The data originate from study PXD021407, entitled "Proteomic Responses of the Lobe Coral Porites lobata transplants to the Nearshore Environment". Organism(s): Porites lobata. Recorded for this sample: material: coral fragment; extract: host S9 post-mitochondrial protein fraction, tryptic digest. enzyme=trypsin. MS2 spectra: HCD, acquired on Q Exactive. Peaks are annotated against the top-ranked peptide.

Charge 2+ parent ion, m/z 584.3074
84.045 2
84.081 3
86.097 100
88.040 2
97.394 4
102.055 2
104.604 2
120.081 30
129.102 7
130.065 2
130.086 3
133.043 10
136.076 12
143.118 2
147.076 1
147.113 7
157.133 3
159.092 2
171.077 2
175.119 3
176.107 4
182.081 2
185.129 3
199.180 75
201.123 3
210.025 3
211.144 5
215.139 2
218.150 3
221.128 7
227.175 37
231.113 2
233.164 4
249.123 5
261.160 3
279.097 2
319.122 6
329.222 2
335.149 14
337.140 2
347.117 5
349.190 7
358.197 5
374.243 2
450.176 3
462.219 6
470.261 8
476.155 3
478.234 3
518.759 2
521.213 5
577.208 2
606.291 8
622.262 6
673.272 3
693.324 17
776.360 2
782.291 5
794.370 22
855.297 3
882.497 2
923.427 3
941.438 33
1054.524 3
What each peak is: {"147.113": "y1 +K", "218.150": "y2 +A", "349.190": "y3 +M", "478.234": "y4 +E", "606.291": "y6 +GA", "693.324": "y7 +S", "794.370": "y8 +T", "941.438": "y9 +F", "1054.524": "y10 +L", "227.175": "b2 +LL", "374.243": "b3 +F", "129.102": "y1-18", "130.086": "y1-17", "201.123": "y2-17", "776.360": "y8-18", "923.427": "y9-18", "462.219": "y9-18^2+", "518.759": "y10-18^2+", "199.180": "a2", "221.128": "int. FT-28", "231.113": "int. FT-18", "233.164": "int. LF-28", "249.123": "int. FT", "261.160": "int. LF", "84.045": "E-18 immonium", "84.081": "K-17 immonium", "86.097": "L/I immonium", "102.055": "E immonium", "120.081": "F immonium"}
Best candidate: LLFTSGAEMAK, probability 0.99
PTMs: none
Theoretical neutral mass: 1166.6005 Da
Matched intensity: 74%
Backbone bonds with an ion: 9 of 10
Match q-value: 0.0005
Measured neutral mass: 1166.600 Da